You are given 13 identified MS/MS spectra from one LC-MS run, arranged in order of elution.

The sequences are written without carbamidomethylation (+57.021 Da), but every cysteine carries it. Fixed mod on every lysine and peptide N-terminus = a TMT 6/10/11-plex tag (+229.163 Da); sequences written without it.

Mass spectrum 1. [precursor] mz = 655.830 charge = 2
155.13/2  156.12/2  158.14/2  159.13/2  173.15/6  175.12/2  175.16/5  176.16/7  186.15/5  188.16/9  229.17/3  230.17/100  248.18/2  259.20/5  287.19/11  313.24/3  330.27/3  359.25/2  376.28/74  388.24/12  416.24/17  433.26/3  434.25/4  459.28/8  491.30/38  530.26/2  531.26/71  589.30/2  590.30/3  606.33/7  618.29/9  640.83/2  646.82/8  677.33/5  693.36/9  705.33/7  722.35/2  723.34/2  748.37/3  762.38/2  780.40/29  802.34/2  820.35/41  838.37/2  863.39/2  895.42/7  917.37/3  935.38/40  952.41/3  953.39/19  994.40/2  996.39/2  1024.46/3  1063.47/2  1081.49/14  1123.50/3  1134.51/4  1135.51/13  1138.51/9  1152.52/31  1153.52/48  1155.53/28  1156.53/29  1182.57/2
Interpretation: GEDSSDDK
Confidence: 0.99
Elemental formula: C47[13C]8H89N11[15N]2O23
Explained intensity: 64%
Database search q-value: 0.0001
Species: Mus musculus
Ions assigned: 230.17 -> whole tag, 259.20 -> a1, 287.19 -> b1, 359.25 -> y1-NH3, 376.28 -> y1, 388.24 -> a2, 416.24 -> b2, 491.30 -> y2, 531.26 -> b3, 589.30 -> y3-NH3, 590.30 -> a4, 606.33 -> y3, 618.29 -> b4, 646.82 -> precursor-H2O^2+, 677.33 -> a5, 693.36 -> y4, 705.33 -> b5, 762.38 -> y5-H2O, 780.40 -> y5, 802.34 -> b6-H2O, 820.35 -> b6, 895.42 -> y6, 917.37 -> b7-H2O, 935.38 -> b7, 1024.46 -> y7

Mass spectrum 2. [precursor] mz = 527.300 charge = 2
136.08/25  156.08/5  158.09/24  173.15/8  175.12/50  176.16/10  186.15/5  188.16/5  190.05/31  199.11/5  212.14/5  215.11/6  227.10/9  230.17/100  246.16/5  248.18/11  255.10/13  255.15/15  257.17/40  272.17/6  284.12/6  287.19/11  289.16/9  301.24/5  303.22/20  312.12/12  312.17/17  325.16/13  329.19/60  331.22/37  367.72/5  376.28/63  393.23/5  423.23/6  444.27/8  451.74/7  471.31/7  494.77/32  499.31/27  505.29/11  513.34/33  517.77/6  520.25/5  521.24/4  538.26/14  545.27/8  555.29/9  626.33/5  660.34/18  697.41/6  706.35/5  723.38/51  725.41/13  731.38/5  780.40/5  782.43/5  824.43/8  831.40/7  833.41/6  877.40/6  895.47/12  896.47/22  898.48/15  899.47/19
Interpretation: TPAPEGPR
Confidence: 0.99
Elemental formula: C43[13C]4H77N12[15N]O14
Explained intensity: 46%
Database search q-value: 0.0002
Species: Mus musculus
Ions assigned: 158.09 -> y1-NH3, 175.12 -> y1, 230.17 -> whole tag, 255.15 -> y2-NH3, 272.17 -> y2, 284.12 -> internal PEG, 303.22 -> a1, 312.17 -> y3-NH3, 329.19 -> y3, 331.22 -> b1, 471.31 -> a3, 499.31 -> b3, 538.26 -> y5-NH3, 555.29 -> y5, 626.33 -> y6, 697.41 -> a5, 706.35 -> y7-NH3, 723.38 -> y7, 725.41 -> b5, 782.43 -> b6

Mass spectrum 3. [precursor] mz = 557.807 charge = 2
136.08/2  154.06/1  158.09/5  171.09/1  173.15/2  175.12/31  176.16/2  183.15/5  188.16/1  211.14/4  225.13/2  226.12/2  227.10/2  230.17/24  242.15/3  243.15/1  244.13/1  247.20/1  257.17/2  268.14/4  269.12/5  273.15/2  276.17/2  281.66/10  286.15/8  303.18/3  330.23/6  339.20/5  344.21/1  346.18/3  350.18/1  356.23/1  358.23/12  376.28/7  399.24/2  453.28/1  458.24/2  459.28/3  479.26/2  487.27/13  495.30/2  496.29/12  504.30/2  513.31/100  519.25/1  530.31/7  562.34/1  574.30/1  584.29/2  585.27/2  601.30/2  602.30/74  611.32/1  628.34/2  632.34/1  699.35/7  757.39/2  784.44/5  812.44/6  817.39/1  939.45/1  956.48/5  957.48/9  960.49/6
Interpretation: QEDPLQR
Confidence: 0.99
Elemental formula: C44[13C]4H80N13[15N]O16
Explained intensity: 77%
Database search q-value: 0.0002
Species: Mus musculus
Ions assigned: 158.09 -> y1-NH3, 175.12 -> y1, 183.15 -> internal PL-CO, 211.14 -> internal PL, 230.17 -> whole tag, 242.15 -> internal LQ, 286.15 -> y2-NH3, 303.18 -> y2, 330.23 -> a1, 339.20 -> internal PLQ, 358.23 -> b1, 399.24 -> y3-NH3, 459.28 -> a2, 487.27 -> b2, 495.30 -> y4-H2O, 496.29 -> y4-NH3, 513.31 -> y4, 574.30 -> a3, 584.29 -> b3-H2O, 585.27 -> b3-NH3, 602.30 -> b3, 611.32 -> y5-NH3, 628.34 -> y5, 699.35 -> b4, 757.39 -> y6, 784.44 -> a5, 812.44 -> b5

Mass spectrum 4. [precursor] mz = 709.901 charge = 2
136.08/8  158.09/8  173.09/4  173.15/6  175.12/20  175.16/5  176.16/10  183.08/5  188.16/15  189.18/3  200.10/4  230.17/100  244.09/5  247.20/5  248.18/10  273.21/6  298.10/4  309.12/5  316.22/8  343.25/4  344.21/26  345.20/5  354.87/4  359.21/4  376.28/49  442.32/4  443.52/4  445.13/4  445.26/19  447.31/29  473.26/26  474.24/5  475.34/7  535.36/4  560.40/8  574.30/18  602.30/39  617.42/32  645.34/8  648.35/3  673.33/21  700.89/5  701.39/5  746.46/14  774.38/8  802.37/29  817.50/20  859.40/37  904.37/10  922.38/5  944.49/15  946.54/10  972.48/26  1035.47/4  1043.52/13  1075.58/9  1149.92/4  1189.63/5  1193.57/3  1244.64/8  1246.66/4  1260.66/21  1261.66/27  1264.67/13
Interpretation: NEEAEGLAK
Confidence: 0.99
Elemental formula: C55[13C]8H105N13[15N]2O21
Explained intensity: 68%
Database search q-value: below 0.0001
Species: Mus musculus
Ions assigned: 230.17 -> whole tag, 316.22 -> a1, 344.21 -> b1, 376.28 -> y1, 445.26 -> a2, 447.31 -> y2, 473.26 -> b2, 560.40 -> y3, 574.30 -> a3, 602.30 -> b3, 617.42 -> y4, 645.34 -> a4, 673.33 -> b4, 700.89 -> precursor-H2O^2+, 701.39 -> precursor-NH3^2+, 746.46 -> y5, 774.38 -> a5, 802.37 -> b5, 817.50 -> y6, 859.40 -> b6, 944.49 -> a7, 946.54 -> y7, 972.48 -> b7, 1043.52 -> b8, 1075.58 -> y8

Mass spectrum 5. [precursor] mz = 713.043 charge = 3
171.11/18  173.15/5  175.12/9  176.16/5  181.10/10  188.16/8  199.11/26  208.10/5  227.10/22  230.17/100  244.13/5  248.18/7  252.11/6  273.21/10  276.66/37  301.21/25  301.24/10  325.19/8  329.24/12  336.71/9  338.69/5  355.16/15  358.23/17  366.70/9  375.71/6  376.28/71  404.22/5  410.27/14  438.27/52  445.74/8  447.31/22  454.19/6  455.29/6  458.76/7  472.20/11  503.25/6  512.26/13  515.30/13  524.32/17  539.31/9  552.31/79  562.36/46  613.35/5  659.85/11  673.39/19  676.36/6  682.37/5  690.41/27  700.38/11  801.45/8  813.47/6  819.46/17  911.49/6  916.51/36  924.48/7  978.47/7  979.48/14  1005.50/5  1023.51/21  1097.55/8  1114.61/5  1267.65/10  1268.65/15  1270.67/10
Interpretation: QPGTSLVDADTFHHQVR
Confidence: 0.90
Elemental formula: C90[13C]4H146N27[15N]O29
Explained intensity: 17%
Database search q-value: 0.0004
Species: Mus musculus
Ions assigned: 175.12 -> y1, 230.17 -> whole tag, 338.69 -> y5^2+, 358.23 -> b1, 539.31 -> y4, 613.35 -> b4, 676.36 -> y5, 682.37 -> b5-H2O, 700.38 -> b5, 813.47 -> b6, 924.48 -> y7

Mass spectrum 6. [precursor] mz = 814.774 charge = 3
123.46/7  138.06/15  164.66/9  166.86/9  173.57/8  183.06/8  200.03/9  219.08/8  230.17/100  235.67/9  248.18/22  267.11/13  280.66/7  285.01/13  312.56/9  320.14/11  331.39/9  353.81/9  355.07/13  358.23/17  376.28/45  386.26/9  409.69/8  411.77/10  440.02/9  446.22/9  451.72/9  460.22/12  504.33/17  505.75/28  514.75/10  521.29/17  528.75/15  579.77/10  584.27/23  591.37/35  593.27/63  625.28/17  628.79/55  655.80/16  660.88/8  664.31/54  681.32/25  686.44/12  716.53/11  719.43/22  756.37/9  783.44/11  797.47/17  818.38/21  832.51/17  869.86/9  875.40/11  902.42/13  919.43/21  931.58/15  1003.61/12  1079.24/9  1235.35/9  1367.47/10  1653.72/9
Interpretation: QYCHTHEAALAVIQSQK
Confidence: 0.99
Elemental formula: C101[13C]8H174N28[15N]2O31S
Explained intensity: 58%
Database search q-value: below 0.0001
Species: Mus musculus
Ions assigned: 230.17 -> whole tag, 267.11 -> internal HE, 358.23 -> b1, 376.28 -> y1, 409.69 -> b4^2+, 460.22 -> b5^2+, 504.33 -> y2, 521.29 -> b2, 528.75 -> b6^2+, 584.27 -> b7-H2O^2+, 591.37 -> y3, 593.27 -> b7^2+, 628.79 -> b8^2+, 664.31 -> b9^2+, 681.32 -> b3, 719.43 -> y4, 756.37 -> b11^2+, 818.38 -> b4, 832.51 -> y5, 919.43 -> b5, 931.58 -> y6

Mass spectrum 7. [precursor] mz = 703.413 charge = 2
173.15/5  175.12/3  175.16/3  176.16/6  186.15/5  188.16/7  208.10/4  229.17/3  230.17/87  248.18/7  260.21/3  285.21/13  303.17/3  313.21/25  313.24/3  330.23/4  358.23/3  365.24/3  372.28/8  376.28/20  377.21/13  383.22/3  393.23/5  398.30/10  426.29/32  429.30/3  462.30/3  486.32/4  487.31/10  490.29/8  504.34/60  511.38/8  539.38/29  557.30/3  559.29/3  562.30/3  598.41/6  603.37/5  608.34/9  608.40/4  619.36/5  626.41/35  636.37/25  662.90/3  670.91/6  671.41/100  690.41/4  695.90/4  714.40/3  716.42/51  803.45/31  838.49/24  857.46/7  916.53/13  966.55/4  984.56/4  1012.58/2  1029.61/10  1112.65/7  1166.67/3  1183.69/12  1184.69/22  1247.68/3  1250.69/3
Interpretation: M(ox)LLSPDQK
Confidence: 0.99
Elemental formula: C56[13C]8H110N12[15N]2O18S
Explained intensity: 67%
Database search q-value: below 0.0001
Species: Mus musculus
Ions assigned: 230.17 -> whole tag, 376.28 -> y1, 377.21 -> b1, 426.29 -> b2-CH4SO, 462.30 -> a2, 486.32 -> y2-H2O, 487.31 -> y2-NH3, 490.29 -> b2, 504.34 -> y2, 539.38 -> b3-CH4SO, 603.37 -> b3, 619.36 -> y3, 626.41 -> b4-CH4SO, 671.41 -> precursor-CH4SO^2+, 690.41 -> b4, 716.42 -> y4, 803.45 -> y5, 838.49 -> b6-CH4SO, 916.53 -> y6, 966.55 -> b7-CH4SO, 1029.61 -> y7

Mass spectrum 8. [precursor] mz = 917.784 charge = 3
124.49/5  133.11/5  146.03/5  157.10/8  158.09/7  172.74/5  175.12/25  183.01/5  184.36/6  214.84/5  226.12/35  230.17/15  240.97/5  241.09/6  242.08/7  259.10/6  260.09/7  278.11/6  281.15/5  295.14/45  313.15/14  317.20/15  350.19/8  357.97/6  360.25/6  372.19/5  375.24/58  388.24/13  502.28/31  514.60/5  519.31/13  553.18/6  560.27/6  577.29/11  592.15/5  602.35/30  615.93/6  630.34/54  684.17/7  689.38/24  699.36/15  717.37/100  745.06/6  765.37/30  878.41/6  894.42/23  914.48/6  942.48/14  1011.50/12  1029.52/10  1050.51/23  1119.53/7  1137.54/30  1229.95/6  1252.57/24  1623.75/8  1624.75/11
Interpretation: SANQSPQSVGGSGIDSGVESTSDSLR
Confidence: 0.99
Elemental formula: C107[13C]4H184N33[15N]O47
Explained intensity: 85%
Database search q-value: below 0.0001
Species: Mus musculus
Ions assigned: 157.10 -> internal VG, 158.09 -> y1-NH3, 175.12 -> y1, 226.12 -> internal PQ, 230.17 -> whole tag, 242.08 -> internal DSG-H2O, 259.10 -> internal GGSG, 260.09 -> internal DSG, 295.14 -> internal QSP-H2O, 313.15 -> internal QSP, 317.20 -> b1, 360.25 -> a2, 372.19 -> internal QSVG, 375.24 -> y3, 388.24 -> b2, 502.28 -> b3, 560.27 -> y5-NH3, 577.29 -> y5, 602.35 -> a4, 630.34 -> b4, 689.38 -> a5, 699.36 -> b5-H2O, 717.37 -> b5, 765.37 -> y7, 894.42 -> y8, 914.48 -> a7, 942.48 -> b7, 1011.50 -> b8-H2O, 1029.52 -> b8, 1050.51 -> y10, 1119.53 -> y11-H2O, 1137.54 -> y11, 1252.57 -> y12, 1623.75 -> y17, 1624.75 -> y17 iso1

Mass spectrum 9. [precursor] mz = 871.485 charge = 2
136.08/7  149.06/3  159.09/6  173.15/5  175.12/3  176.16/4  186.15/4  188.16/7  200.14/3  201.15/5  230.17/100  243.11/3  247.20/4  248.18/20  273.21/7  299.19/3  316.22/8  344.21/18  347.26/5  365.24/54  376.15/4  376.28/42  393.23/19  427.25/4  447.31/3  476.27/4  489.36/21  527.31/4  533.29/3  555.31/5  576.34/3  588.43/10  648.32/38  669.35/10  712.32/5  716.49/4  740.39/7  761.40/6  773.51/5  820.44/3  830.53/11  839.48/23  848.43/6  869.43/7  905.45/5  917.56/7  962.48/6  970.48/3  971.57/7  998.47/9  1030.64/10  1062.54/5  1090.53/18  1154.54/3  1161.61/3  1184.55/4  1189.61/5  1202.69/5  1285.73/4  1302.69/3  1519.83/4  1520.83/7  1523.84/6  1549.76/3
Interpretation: YM(ox)GDLSGGQVLK
Confidence: 0.99
Elemental formula: C71[13C]8H130N16[15N]2O23S
Explained intensity: 67%
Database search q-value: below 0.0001
Species: Mus musculus
Ions assigned: 136.08 -> Y immonium, 230.17 -> whole tag, 243.11 -> internal GGQ, 365.24 -> a1, 376.28 -> y1, 393.23 -> b1, 476.27 -> b2-CH4SO, 489.36 -> y2, 533.29 -> b3-CH4SO, 588.43 -> y3, 648.32 -> b4-CH4SO, 712.32 -> b4, 716.49 -> y4, 761.40 -> b5-CH4SO, 773.51 -> y5, 830.53 -> y6, 839.48 -> precursor-CH4SO^2+, 848.43 -> b6-CH4SO, 905.45 -> b7-CH4SO, 917.56 -> y7, 962.48 -> b8-CH4SO, 1030.64 -> y8, 1090.53 -> b9-CH4SO, 1154.54 -> b9, 1189.61 -> b10-CH4SO, 1202.69 -> y10, 1285.73 -> y11-CH4SO, 1302.69 -> b11-CH4SO

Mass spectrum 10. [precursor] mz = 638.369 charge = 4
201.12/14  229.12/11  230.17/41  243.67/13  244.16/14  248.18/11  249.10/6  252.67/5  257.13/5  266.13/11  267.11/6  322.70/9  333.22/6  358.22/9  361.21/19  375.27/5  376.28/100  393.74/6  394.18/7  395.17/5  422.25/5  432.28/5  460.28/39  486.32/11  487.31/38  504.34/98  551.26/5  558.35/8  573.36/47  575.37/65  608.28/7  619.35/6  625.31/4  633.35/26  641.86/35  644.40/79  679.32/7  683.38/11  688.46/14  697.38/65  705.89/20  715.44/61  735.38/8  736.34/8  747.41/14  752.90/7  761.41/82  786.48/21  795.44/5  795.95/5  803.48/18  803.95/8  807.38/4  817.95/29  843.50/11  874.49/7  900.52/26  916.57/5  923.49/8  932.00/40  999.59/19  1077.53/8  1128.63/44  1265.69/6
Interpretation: MVLAAAGGVEHQQLLDLAQK
Confidence: 0.99
Elemental formula: C107[13C]8H194N28[15N]2O32S
Explained intensity: 84%
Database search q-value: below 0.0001
Species: Mus musculus
Ions assigned: 201.12 -> internal VE-CO, 229.12 -> internal VE, 230.17 -> whole tag, 244.16 -> y2-NH3^2+, 249.10 -> internal EH-H2O, 252.67 -> y2^2+, 257.13 -> internal QQ, 266.13 -> internal HQ, 267.11 -> internal EH, 333.22 -> a1, 361.21 -> b1, 376.28 -> y1, 394.18 -> internal HQQ, 395.17 -> internal EHQ, 432.28 -> a2, 460.28 -> b2, 486.32 -> y2-H2O, 487.31 -> y2-NH3, 504.34 -> y2, 558.35 -> y3-NH3, 573.36 -> b3, 575.37 -> y3, 633.35 -> b11^2+, 644.40 -> b4, 688.46 -> y4, 697.38 -> b12^2+, 715.44 -> b5, 752.90 -> b13-NH3^2+, 761.41 -> b13^2+, 786.48 -> b6, 803.48 -> y5, 817.95 -> b14^2+, 843.50 -> b7, 874.49 -> b15^2+, 900.52 -> b8, 916.57 -> y6, 923.49 -> b16-NH3^2+, 932.00 -> b16^2+, 999.59 -> b9, 1128.63 -> b10, 1265.69 -> b11

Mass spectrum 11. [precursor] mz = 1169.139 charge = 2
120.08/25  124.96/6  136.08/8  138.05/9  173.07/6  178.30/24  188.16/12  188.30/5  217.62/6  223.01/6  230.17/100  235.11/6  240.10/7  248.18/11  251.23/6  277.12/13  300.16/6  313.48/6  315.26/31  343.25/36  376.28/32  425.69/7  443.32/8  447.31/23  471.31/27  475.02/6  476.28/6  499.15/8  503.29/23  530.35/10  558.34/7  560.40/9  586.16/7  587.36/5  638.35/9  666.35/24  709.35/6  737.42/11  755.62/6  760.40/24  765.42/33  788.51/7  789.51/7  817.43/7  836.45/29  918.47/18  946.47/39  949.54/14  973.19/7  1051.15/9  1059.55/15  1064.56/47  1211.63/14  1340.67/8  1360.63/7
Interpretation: LQSSDGEIFEVDVEIAK
Confidence: 0.99
Elemental formula: C98[13C]8H171N21[15N]2O35
Explained intensity: 51%
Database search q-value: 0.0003
Species: Mus musculus
Ions assigned: 120.08 -> F immonium, 230.17 -> whole tag, 300.16 -> internal GEI, 315.26 -> a1, 343.25 -> b1, 376.28 -> y1, 443.32 -> a2, 447.31 -> y2, 471.31 -> b2, 530.35 -> a3, 558.34 -> b3, 560.40 -> y3, 760.40 -> b5, 788.51 -> y5, 789.51 -> y5 iso1, 817.43 -> b6, 918.47 -> a7, 946.47 -> b7, 1059.55 -> b8

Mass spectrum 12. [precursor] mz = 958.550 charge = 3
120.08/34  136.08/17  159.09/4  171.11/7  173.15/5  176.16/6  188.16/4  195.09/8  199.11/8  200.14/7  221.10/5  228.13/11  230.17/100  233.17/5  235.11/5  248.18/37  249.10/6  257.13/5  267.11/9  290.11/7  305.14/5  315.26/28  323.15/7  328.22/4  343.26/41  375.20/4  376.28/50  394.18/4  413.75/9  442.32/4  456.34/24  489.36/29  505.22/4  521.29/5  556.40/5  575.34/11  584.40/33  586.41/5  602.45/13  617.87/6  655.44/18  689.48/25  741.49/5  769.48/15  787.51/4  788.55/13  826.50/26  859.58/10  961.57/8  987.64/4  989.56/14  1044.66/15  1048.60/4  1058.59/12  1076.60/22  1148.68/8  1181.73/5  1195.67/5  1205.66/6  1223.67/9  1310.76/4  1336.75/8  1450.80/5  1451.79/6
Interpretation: IIQANGYSFINIEHGQAVSLLK
Confidence: 0.99
Elemental formula: C126[13C]8H215N31[15N]2O36
Explained intensity: 82%
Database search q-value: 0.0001
Species: Mus musculus
Ions assigned: 120.08 -> F immonium, 136.08 -> Y immonium, 171.11 -> internal AV, 195.09 -> internal HG, 200.14 -> internal IN-CO, 228.13 -> internal IN, 230.17 -> whole tag, 235.11 -> internal SF, 249.10 -> internal EH-H2O, 257.13 -> internal GQA, 267.11 -> internal EH, 315.26 -> a1, 323.15 -> internal HGQ, 343.26 -> b1, 375.20 -> internal FIN, 376.28 -> y1, 394.18 -> internal HGQA, 456.34 -> b2, 489.36 -> y2, 556.40 -> a3, 584.40 -> b3, 602.45 -> y3, 655.44 -> b4, 689.48 -> y4, 741.49 -> a5, 769.48 -> b5, 788.55 -> y5, 826.50 -> b6, 859.58 -> y6, 961.57 -> a7, 987.64 -> y7, 989.56 -> b7, 1044.66 -> y8, 1048.60 -> a8, 1058.59 -> b8-H2O, 1076.60 -> b8, 1181.73 -> y9, 1195.67 -> a9, 1205.66 -> b9-H2O, 1223.67 -> b9, 1310.76 -> y10, 1336.75 -> b10, 1450.80 -> b11, 1451.79 -> b11 iso1

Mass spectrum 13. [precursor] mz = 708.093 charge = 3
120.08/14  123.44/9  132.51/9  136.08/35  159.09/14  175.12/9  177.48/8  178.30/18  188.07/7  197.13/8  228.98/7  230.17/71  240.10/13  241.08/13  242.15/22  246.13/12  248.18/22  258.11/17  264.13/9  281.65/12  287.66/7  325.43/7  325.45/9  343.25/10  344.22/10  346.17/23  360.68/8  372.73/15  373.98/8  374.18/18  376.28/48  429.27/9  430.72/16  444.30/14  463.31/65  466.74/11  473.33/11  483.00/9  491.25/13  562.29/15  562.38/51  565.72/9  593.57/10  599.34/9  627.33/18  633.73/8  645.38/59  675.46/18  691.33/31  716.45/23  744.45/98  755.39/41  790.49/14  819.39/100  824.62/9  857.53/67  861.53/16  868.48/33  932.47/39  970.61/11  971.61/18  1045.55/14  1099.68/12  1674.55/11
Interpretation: TISNVLLQYADIVSK
Confidence: 0.98
Elemental formula: C91[13C]8H166N20[15N]2O28
Explained intensity: 43%
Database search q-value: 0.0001
Species: Mus musculus
Ions assigned: 136.08 -> Y immonium, 230.17 -> whole tag, 376.28 -> y1, 444.30 -> b2, 463.31 -> y2, 562.38 -> y3, 645.38 -> b4, 675.46 -> y4, 716.45 -> a5, 744.45 -> b5, 790.49 -> y5, 857.53 -> b6, 861.53 -> y6, 970.61 -> b7

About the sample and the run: Organism(s): Mus musculus. Sample details: material: spinal cord, Triton X-100 insoluble fraction; extract: 0.5% Triton X-100 insoluble fraction. The protease here was trypsin. Measured on Orbitrap Fusion Lumos.